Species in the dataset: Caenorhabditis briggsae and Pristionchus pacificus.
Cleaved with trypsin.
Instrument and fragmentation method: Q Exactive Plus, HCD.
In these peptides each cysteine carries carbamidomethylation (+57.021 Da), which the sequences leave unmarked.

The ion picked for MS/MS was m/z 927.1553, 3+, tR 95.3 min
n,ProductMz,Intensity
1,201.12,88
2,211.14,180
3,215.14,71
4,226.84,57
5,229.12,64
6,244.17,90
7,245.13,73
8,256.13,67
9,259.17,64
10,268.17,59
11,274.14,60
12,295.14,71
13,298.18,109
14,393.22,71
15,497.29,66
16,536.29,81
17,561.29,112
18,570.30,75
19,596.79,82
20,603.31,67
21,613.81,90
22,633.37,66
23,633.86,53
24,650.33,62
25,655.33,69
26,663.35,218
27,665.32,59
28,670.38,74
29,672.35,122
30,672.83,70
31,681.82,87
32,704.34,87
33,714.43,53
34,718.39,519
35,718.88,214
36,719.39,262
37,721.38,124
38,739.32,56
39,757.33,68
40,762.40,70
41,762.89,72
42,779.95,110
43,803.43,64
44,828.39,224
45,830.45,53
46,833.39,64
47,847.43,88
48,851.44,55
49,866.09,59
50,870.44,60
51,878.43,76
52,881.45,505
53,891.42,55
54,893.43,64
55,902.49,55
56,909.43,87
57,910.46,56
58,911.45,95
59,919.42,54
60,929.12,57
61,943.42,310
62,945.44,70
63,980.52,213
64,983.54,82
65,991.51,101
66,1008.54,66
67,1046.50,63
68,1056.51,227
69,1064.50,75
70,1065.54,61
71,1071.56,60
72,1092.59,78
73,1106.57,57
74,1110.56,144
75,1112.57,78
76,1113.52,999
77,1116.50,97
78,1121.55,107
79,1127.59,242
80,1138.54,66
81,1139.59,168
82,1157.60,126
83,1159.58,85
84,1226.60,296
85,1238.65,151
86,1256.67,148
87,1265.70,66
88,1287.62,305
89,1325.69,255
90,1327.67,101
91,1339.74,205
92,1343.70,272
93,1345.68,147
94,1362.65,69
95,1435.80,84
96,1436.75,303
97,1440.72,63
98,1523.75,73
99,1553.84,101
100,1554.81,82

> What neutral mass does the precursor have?
2778.444 Da. Working: subtract the proton mass 1.00728 from the m/z, then multiply by 3.

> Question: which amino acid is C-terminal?
The residue is arginine (R).

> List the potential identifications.
VIFHPEFLSSVSPLIGLDYEDFVR (confidence 99%)

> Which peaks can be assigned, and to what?
y4 536.29, y5 +E 665.32, y6 +Y 828.39, y7 +D 943.42, y8 +L 1056.51, y9 +G 1113.52, y10 +I 1226.60, y10++ 613.81, y12 +PL 1436.75, y12++ 718.88, y13 +S 1523.75, y13++ 762.40, b4 497.29, b7 +PEF 870.44, b8 +L 983.54, b10 +SS 1157.60, b11 +V 1256.67, b12 +S 1343.70, b12++ 672.35, b14 +PL 1553.84, b10-H2O 1139.59, b10-H2O++ 570.30, b11-H2O 1238.65, b12-H2O 1325.69, b12-H2O++ 663.35, int SSV-H2O 256.13, int SSV 274.14, int SPL 298.18, y12++ isotope 719.39, y13++ isotope 762.89